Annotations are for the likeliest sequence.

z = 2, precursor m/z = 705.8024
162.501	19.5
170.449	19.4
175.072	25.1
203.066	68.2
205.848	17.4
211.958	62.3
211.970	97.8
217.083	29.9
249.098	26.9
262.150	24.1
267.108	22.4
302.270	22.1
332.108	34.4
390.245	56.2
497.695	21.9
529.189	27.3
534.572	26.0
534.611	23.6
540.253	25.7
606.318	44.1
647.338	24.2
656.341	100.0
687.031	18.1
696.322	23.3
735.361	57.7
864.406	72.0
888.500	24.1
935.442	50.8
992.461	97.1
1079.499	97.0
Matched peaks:
y2: 262.150
y3: 390.245
y5: 606.318
y6: 735.361
y7: 864.406
y8: 935.442
y9: 992.461
y10: 1079.499
y10^2+: 540.253
b2: 203.066
b3: 332.108
b6-H2O: 529.189
a2: 175.072
int(ES): 217.083
Interpretation: SDESGAEETDKSR (prob. 99%)
Modified residues: none | Chemical formula: C53H87N17O28 | Monoisotopic mass: 1409.5906 Da | Precursor mass error: -0.3 ppm | Matched intensity: 56% | Bond coverage: 9 of 12 | Species: Mus musculus | Precursor neutral mass: 1409.590 Da | Residues the ladder does not order: S1-D2, T9-D10, S12-R13

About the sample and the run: The specimen is from Mus musculus. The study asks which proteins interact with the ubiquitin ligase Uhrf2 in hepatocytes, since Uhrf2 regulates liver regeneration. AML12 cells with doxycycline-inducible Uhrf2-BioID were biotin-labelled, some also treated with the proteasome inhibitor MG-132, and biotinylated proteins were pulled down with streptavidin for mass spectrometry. Experimental condition: strain: AML12; material: hepatocyte cell line cells; genotype: doxycycline-inducible Uhrf2-BioID; treatment: doxycycline + MG-132; dose: doxycycline 10 ug/ml, MG-132 5 uM; medium: DMEM, 10% FBS, 1% penicillin/streptomycin, 50 uM biotin; extract: streptavidin pull-down of biotinylated proteins. Peptides were generated by digestion with trypsin. Acquisition instrument: Q Exactive HF.